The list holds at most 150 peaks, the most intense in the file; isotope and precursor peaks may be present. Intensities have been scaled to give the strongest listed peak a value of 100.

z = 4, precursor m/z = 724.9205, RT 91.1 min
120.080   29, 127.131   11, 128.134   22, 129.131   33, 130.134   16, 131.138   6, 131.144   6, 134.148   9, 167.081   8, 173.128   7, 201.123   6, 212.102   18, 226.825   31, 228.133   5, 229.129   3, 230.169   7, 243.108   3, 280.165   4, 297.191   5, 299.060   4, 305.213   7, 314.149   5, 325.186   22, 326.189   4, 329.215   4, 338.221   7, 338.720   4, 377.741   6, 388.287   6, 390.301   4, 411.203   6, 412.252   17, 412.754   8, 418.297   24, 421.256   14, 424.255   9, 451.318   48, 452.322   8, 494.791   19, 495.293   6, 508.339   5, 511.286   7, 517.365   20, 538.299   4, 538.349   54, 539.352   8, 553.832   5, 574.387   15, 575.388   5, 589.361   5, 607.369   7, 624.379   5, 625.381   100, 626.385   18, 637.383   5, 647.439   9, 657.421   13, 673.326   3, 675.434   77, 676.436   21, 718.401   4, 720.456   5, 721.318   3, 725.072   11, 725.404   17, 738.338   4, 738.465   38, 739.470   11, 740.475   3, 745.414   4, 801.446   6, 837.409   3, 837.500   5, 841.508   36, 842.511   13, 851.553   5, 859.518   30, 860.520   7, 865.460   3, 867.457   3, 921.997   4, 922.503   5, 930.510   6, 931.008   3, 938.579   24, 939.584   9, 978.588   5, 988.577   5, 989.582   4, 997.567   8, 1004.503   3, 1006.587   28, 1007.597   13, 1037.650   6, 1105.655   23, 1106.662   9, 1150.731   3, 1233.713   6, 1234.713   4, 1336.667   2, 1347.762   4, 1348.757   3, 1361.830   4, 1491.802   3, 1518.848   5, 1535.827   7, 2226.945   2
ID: (tmtpro)-LVGTPSFVQNSTPNLVSILSSK(tmtpro) (0.99)
Mass error: -1.3 ppm | Share of listed intensity explained: 77% | Bonds covered: 18 of 21 | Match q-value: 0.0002 | From protein: VWFA domain-containing protein (Bd2368, Q6MKM0) | Residues: 113-134 | Organism: Bdellovibrio bacteriovorus | Measured neutral mass: 2895.653 Da | Stretches of unproven order: P5-S6, S11-T12, P13-N14
What each peak is:
  625.381 y(3)
  675.434 b(4)
  538.349 y(2)
  451.318 y(1)
  738.465 y(4)
  841.508 b(6)-H2O
  129.131 reporter ion
  859.518 b(6)
  120.080 immonium F
  1006.587 b(7)
  418.297 b(1)
  938.579 y(6)
  1105.655 b(8)
  128.134 reporter ion
  325.186 internal PNL
  676.436 b(4) isotope
  517.365 b(2)
  212.102 internal PN
  626.385 y(3) isotope
  130.134 reporter ion
  574.387 b(3)
  657.421 b(4)-H2O
  1007.597 b(7) isotope
  842.511 b(6)-H2O isotope
  127.131 reporter ion
  739.470 y(4) isotope
  424.255 internal PNLV
  939.584 y(6) isotope
  1106.662 b(8) isotope
  134.148 reporter ion
  647.439 a(4)
  452.322 y(1) isotope
  539.352 y(2) isotope
  511.286 internal PNLVS
  305.213 tag ion
  607.369 y(3)-H2O
  860.520 b(6) isotope
  1535.827 b(12)
  173.128 internal SI-CO
  201.123 internal SI
  131.144 reporter ion
  1233.713 b(9)
  131.138 reporter ion
  1037.650 y(7)
  624.379 y(9)-NH3(2+)
  988.577 b(7)-H2O
  851.553 y(5)
  575.388 b(3) isotope
  720.456 y(4)-H2O
  978.588 a(7)
  228.133 internal VQ
  1347.762 b(10)
  1234.713 b(9) isotope
  390.301 a(1)
  326.189 internal PNL isotope
  1361.830 y(10)
  989.582 b(7)-H2O isotope
  243.108 internal QN
  673.326 internal PSFVQN
  740.475 y(4) 2nd isotope
  1150.731 y(8)
  1348.757 b(10) isotope

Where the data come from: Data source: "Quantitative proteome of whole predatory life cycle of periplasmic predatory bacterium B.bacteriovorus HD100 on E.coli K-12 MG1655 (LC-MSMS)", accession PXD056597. The sample analysed here came from Bdellovibrio bacteriovorus HD100. The sample: strain: HD100 and K-12 MG1655; material: cell pellet; genotype: wild type; medium: Ca/HEPES buffer. Digested with trypsin. Data acquired on Orbitrap Fusion Lumos.